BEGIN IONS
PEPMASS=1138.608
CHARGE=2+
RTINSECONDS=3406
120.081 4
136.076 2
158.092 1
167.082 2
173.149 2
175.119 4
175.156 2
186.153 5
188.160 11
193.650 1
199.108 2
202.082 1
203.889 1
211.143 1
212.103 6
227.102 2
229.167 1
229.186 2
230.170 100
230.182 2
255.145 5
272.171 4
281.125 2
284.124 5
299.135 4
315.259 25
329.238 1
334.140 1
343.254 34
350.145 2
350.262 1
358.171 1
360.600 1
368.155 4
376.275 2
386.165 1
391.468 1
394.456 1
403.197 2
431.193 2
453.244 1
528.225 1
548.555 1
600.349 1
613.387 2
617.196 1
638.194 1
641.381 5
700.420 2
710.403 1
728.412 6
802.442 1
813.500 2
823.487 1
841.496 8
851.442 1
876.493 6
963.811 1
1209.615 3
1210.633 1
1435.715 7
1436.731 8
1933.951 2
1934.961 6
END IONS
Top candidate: (+229.16)-LPNSSLPEGFELYSQLPR (0.99)
Mods: a TMT 6/10/11-plex tag on the N-terminus
Formula: C101[13C]4H163N24[15N]O31
Intensity explained: 77%
Organism: Mus musculus
Precursor neutral mass: 2275.201 Da
Ion assignments: 120.08 (Imm-F) | 136.08 (Imm-Y) | 158.09 (y1-NH3) | 175.12 (y1) | 230.17 (cleaved tag) | 255.15 (y2-NH3) | 272.17 (y2) | 281.13 (internal PNS-H2O) | 284.12 (internal PEG) | 299.14 (internal PNS) | 315.26 (a1) | 334.14 (internal EGF) | 343.25 (b1) | 386.17 (internal PNSS) | 431.19 (internal PEGF) | 600.35 (y5) | 613.39 (a4) | 641.38 (b4) | 700.42 (a5) | 710.40 (b5-H2O) | 728.41 (b5) | 813.50 (a6) | 823.49 (b6-H2O) | 841.50 (b6) | 876.49 (y7) | 1209.62 (y10) | 1435.72 (y12) | 1436.73 (y12 isotope) | 1933.95 (y17)

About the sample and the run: The sample was prepared from Mus musculus. The sample: strain: C57BL/6 background; material: tibialis anterior muscle; health: mixed: healthy and Duchenne muscular dystrophy models; multiplexed genotypes: wild type, mdx, mdx52 (3 mice each); fraction: IEF fraction 53. Protein digestion was performed with trypsin. The mass spectrometer used was Q Exactive, with HCD as the fragmentation method.